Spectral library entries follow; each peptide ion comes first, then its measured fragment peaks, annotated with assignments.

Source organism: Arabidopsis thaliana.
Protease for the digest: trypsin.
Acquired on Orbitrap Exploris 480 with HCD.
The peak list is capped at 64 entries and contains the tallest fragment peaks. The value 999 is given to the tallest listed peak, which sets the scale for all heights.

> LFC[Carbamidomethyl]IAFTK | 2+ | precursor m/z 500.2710
120.079	999	immonium F
128.105	60	?
129.100	321	y1-H2O
130.062	111	?
130.085	106	y1-NH3
133.042	118	immonium C(cam)
136.074	93	?
138.573	52	?
147.111	206	y1
159.090	287	?
159.110	489	?
160.072	59	?
165.100	80	?
175.116	84	?
187.105	128	?
187.141	184	?
189.084	122	?
197.125	59	?
217.078	166	?
233.161	464	a2
246.123	114	internal-C[Carbamidomethyl]I-CO
248.157	196	y2
267.112	164	?
274.119	137	internal-C[Carbamidomethyl]I
308.102	66	internal-FC[Carbamidomethyl]
322.182	218	?
345.154	193	internal-C[Carbamidomethyl]IA
395.222	182	y3
458.286	79	?
466.261	264	y4
518.189	78	?
529.291	89	?
572.354	64	?
579.342	194	y5
674.306	72	?
739.370	394	y6
740.387	128	?
860.399	74	?
886.443	163	y7
Chance of being right: 0.99